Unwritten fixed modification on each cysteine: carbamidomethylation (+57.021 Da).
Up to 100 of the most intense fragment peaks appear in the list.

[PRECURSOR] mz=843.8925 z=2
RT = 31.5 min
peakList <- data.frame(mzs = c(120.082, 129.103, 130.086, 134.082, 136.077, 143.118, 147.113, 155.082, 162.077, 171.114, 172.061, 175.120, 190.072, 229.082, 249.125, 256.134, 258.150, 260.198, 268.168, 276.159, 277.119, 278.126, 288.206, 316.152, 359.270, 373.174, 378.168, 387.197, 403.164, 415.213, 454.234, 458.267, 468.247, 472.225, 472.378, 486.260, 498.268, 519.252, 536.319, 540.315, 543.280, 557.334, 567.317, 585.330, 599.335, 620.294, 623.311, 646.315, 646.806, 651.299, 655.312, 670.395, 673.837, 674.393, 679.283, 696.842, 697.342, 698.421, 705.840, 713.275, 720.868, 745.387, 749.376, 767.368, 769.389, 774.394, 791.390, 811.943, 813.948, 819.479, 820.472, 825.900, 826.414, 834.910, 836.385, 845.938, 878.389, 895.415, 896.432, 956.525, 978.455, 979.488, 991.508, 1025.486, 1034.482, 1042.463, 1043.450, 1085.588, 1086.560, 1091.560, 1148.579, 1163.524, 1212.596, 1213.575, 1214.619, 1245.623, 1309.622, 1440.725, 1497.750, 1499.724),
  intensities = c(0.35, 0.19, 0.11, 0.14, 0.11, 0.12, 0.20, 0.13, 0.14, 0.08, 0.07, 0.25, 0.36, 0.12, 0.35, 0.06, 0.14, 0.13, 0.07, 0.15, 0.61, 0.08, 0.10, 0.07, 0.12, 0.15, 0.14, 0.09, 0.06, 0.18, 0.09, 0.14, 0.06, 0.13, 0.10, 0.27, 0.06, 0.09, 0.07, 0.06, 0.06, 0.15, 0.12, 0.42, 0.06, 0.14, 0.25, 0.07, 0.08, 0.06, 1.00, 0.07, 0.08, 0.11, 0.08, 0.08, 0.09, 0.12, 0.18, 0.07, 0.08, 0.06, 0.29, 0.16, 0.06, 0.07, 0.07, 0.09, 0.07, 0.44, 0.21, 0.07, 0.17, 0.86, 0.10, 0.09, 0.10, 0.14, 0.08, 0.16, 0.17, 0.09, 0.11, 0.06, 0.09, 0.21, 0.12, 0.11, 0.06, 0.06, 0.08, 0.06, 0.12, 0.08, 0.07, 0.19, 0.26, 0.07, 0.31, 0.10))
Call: FETPGIM[+15.9949]QFTNEEK
Estimated confidence: 99%
Runners-up: none close
Modified residues: oxidation on M7
Formula: C74H111N17O26S
Precursor mass error: +5.8 ppm
Share of listed intensity explained: 38%
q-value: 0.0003
Species: Homo sapiens
Neutral mass: 1685.770 Da
Ions assigned: 655.312 y11++; 277.119 b2+; 249.125 a2+; 120.082 imm F; 1309.622 y11+; 623.311 y11-CH4SO++; 1042.463 y8+; 147.113 y1+; 129.103 y1-H2O+; 1245.623 y11-CH4SO+; 705.840 y12++; 978.455 y8-CH4SO+; 767.368 y6+; 276.159 y2+; 620.294 y5+; 378.168 b3+; 895.415 y7+; 258.150 y2-H2O+; 130.086 y1-NH3+; 878.389 y7-NH3+; 519.252 y4+; 387.197 y3-H2O+; 697.342 y12-H2O++ iso1; 696.842 y12-H2O++; 646.806 y11-NH3++; 673.837 y12-CH4SO++; 646.315 y11-H2O++; 268.168 internal-PGI; 256.134 internal-TPG

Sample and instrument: Organism of origin: Homo sapiens. Experimental condition: material: kidney biopsy, formalin-fixed paraffin-embedded; clinical group: focal segmental glomerulosclerosis (children). The proteins were cleaved with trypsin. The measurements used Q Exactive HF as the mass spectrometer and HCD for fragmentation.